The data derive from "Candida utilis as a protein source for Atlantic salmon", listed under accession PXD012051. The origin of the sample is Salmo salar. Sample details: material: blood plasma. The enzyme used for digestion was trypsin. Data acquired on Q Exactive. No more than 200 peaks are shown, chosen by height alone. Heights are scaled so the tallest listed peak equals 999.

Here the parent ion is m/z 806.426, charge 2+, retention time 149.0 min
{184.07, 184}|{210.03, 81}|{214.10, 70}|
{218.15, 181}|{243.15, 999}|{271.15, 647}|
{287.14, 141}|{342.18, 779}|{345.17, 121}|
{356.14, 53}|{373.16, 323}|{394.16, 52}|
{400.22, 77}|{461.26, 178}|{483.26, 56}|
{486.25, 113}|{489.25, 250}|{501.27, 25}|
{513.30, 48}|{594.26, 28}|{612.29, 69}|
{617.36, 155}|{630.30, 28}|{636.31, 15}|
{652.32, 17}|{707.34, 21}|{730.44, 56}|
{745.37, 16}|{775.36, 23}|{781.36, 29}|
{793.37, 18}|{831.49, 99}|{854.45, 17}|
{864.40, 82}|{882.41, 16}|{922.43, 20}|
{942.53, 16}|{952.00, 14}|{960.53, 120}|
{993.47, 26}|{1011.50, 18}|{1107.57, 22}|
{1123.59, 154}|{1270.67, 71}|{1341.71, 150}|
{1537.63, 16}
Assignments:
  218.15 y2
  617.36 y6
  730.44 y7
  831.49 y8
  960.53 y9
  1123.59 y10
  1270.67 y11
  1341.71 y12
  271.15 b2
  342.18 b3
  489.25 b4
  652.32 b5
  781.36 b6
  882.41 b7
  513.30 y5-NH3
  942.53 y9-H2O
  864.40 b7-H2O
  243.15 a2
  461.26 a4
  287.14 int SQA
  394.16 int YET
  400.22 int ISQA
Potential peptides:
1) [Delta:H(2)C(2)]-LMAFYETISQAIKA 0.90
Modified residues: an acetaldehyde adduct on the N-terminus
Intensity explained: 76%
Precursor neutral mass: 1610.837 Da
Order not shown by the fragments: L1-M2, S9-I12, K13-A14